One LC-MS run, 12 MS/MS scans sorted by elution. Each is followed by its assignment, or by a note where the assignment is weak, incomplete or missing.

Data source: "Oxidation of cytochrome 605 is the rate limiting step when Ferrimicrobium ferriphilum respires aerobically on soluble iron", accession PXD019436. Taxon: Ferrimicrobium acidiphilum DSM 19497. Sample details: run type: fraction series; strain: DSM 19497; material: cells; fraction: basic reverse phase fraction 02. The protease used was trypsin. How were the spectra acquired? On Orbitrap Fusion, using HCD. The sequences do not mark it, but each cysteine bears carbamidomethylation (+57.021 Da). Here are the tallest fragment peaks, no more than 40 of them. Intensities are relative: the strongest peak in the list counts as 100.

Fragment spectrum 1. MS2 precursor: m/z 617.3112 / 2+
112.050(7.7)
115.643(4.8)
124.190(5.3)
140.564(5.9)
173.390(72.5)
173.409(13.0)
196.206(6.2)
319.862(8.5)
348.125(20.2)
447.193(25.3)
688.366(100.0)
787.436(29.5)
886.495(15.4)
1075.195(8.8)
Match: AEM(+15.99)VVPTSEVR
Probability: 90%
Identified fragments: 348.125: b3, 447.193: b4, 688.366: y6, 787.436: y7, 886.495: y8

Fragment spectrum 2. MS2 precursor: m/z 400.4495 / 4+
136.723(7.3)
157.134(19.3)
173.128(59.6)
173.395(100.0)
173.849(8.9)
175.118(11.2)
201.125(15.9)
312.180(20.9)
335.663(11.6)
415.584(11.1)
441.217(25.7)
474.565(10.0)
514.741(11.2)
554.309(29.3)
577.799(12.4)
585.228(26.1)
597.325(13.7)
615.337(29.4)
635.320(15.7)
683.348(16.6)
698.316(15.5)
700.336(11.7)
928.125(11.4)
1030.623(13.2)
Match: SLEDSRDIEIEHR
Probability: 99%
Identified fragments: 173.128: a2, 175.118: y1, 201.125: b2, 312.180: y2, 335.663: b6-18^2, 441.217: y3, 554.309: y4, 577.799: y9^2, 635.320: y10^2, 683.348: y5

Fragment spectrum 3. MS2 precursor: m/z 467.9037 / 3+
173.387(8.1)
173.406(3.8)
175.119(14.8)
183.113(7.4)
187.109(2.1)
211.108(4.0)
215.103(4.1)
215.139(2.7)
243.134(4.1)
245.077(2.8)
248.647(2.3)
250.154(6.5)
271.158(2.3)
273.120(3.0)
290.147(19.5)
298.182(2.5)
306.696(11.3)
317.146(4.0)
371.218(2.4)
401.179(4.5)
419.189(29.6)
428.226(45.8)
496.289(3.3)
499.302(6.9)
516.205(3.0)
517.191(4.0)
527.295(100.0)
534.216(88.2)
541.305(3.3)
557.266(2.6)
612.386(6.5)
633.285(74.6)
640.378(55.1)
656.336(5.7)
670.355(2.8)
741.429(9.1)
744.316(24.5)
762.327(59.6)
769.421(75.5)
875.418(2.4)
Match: GRVDVLEVDEDR
Probability: 99%
Identified fragments: 175.119: y1, 187.109: internal-VD-28, 215.103: internal-VD, 215.139: internal-LE-28, 243.134: internal-LE, 245.077: internal-DE, 273.120: y2-17, 290.147: y2, 317.146: y5^2, 401.179: y3-18, 419.189: y3, 428.226: b4, 499.302: a5, 516.205: y4-18, 517.191: y4-17, 527.295: b5, 534.216: y4, 612.386: a6, 633.285: y5, 640.378: b6, 741.429: a7, 744.316: y6-18, 762.327: y6, 769.421: b7, 875.418: y7

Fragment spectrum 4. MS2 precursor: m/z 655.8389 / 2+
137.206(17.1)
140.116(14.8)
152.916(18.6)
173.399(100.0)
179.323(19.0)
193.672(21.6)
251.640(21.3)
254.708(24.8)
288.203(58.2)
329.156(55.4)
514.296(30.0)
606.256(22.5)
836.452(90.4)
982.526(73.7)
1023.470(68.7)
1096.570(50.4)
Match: GRDPEELPELR
Probability: 90%
Identified fragments: 288.203: y2, 329.156: b3, 514.296: y4, 982.526: y8, 1023.470: b9

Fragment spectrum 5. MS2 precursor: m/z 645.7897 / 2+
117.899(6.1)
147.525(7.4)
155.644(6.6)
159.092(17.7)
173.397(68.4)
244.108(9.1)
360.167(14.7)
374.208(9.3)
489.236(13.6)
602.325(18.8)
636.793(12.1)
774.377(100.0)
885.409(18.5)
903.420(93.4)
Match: GSGWEGDLDAQR
Probability: 90%
Identified fragments: 159.092: immonium W, 244.108: internal-GW, 374.208: y3, 489.236: y4, 602.325: y5, 636.793: p-18^2, 774.377: y7, 885.409: y8-18, 903.420: y8

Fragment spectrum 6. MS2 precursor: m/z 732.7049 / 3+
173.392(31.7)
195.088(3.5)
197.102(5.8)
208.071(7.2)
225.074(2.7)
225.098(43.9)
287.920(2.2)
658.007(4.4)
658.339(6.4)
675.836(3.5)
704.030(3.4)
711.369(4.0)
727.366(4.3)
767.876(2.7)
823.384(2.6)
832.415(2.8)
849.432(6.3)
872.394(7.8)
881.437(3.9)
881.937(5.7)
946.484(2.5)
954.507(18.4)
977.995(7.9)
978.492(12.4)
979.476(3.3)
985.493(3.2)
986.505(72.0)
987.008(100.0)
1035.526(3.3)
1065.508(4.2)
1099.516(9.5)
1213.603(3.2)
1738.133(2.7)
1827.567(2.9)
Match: SHPIVQGQHININSFTM(+15.99)TR
Probability: 90%
Identified fragments: 197.102: a2, 225.098: b2, 658.007: y17^3, 658.339: y17^3 13C, 711.369: b13-17^2, 767.876: y13^2, 823.384: y14-17^2, 849.432: y15-64^2, 872.394: y7, 881.437: y15^2, 881.937: y15^2 13C, 954.507: y17-64^2, 977.995: y17-17^2, 978.492: y17-17^2 13C, 986.505: y17^2, 987.008: y17^2 13C, 1035.526: y9-64, 1099.516: y9

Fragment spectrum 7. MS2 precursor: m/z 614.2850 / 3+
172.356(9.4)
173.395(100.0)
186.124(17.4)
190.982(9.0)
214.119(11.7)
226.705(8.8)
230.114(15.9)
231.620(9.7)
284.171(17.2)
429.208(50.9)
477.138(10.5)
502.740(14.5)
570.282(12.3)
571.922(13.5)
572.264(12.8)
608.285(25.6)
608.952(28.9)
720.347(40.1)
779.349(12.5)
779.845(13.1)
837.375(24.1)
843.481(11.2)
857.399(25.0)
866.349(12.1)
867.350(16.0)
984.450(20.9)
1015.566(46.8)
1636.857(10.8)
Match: RTFWEHFSYSTDHK
Probability: 90%
Identified fragments: 284.171: y2, 429.208: b6^2, 502.740: b7^2, 608.285: p-18^3, 720.347: b5, 779.349: b12^2, 779.845: b12^2 13C, 837.375: y7, 857.399: b6, 984.450: y8

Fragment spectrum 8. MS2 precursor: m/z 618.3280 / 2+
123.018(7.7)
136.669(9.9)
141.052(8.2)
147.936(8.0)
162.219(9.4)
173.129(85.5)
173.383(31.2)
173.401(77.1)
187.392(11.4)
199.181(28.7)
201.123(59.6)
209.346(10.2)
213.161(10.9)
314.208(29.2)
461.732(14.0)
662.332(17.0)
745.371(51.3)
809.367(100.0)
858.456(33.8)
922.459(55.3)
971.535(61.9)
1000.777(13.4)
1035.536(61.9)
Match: TVLIM(+15.99)EMINR
Probability: 90%
Identified fragments: 173.129: a2, 201.123: b2, 213.161: internal-VL, 314.208: b3, 461.732: y7^2, 662.332: y5, 745.371: y6-64, 809.367: y6, 858.456: y7-64, 922.459: y7, 971.535: y8-64, 1035.536: y8

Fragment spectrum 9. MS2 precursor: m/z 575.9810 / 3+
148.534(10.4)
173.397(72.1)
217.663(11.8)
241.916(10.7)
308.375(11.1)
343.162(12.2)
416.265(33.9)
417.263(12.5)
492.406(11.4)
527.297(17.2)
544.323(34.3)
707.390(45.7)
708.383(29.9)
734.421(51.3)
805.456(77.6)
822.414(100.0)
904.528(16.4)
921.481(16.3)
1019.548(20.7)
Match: ALDHLLAAVDYQQLR
Probability: 90%
Identified fragments: 416.265: y3, 527.297: y4-17, 544.323: y4, 707.390: y5, 734.421: b7, 805.456: b8, 822.414: y6, 904.528: b9, 921.481: y7, 1019.548: b10

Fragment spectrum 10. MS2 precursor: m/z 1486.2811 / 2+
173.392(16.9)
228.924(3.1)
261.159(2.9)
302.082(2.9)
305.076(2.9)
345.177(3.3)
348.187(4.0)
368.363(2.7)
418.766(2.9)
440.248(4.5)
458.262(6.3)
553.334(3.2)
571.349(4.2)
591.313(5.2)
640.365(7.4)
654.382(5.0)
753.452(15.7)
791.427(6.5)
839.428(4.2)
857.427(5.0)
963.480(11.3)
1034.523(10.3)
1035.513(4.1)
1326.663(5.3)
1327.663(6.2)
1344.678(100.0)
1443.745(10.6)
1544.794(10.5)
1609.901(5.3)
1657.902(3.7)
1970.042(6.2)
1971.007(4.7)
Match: GSTVILTVSSGPSQLTVPNVAGDSLATASNK
Probability: 90%
Identified fragments: 261.159: y2, 345.177: b4, 348.187: y3, 440.248: b5-18, 458.262: b5, 553.334: b6-18, 571.349: b6, 591.313: y6, 654.382: b7-18, 753.452: b8-18, 791.427: y8, 963.480: y10, 1034.523: y11, 1326.663: y14-18, 1327.663: y14-17, 1344.678: y14, 1443.745: y15, 1544.794: y16, 1609.901: b17-18, 1657.902: y17, 1970.042: y20

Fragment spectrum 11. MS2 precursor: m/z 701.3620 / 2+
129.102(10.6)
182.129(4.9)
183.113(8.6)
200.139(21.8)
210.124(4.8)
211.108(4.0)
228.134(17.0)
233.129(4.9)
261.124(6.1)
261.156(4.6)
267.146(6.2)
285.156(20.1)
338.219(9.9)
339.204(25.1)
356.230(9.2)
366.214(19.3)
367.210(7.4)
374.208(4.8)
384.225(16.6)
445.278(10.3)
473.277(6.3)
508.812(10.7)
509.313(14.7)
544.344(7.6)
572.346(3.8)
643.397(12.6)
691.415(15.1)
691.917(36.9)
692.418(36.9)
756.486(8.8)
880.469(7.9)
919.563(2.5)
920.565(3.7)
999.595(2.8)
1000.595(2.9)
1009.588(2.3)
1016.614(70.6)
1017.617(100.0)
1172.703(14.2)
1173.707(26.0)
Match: SFTSVGGSPFFIR
Probability: 60%
Competing matches: another sequence or form - 40%
Identified fragments: 880.469: y8
Further peaks fit a co-eluting peptide: QVGVPYIVVALNK (2+, m/z 700.42): 228.134: b2, 261.156: y2, 285.156: b3, 384.225: b4, 445.278: y4, 544.344: y5, 919.563: y8, 1016.614: y9, 1172.703: y11

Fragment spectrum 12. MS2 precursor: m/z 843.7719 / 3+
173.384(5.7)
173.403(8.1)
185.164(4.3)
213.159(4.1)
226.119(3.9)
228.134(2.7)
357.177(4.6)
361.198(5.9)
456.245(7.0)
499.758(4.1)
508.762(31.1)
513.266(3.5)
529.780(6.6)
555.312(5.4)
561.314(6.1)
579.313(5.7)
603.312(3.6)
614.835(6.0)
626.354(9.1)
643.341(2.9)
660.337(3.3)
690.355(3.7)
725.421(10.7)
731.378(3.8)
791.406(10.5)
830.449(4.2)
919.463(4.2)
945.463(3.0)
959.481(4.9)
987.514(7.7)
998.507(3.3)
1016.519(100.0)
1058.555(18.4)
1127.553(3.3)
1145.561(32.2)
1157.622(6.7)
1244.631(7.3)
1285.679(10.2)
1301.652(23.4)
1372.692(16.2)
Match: VLDGAVAVFDAVAGVEPQTETVWR
Probability: 99%
Identified fragments: 185.164: a2, 213.159: b2, 226.119: internal-PQ, 228.134: internal-GAV, 357.177: internal-LDGA, 361.198: y2, 456.245: b5, 499.758: y8-18^2, 508.762: y8^2, 555.312: b6, 561.314: y4, 626.354: b7, 690.355: y5, 725.421: b8, 791.406: y6, 919.463: y7, 987.514: b10, 998.507: y8-18, 1016.519: y8, 1058.555: b11, 1127.553: y9-18, 1145.561: y9, 1157.622: b12, 1244.631: y10, 1285.679: b14, 1301.652: y11, 1372.692: y12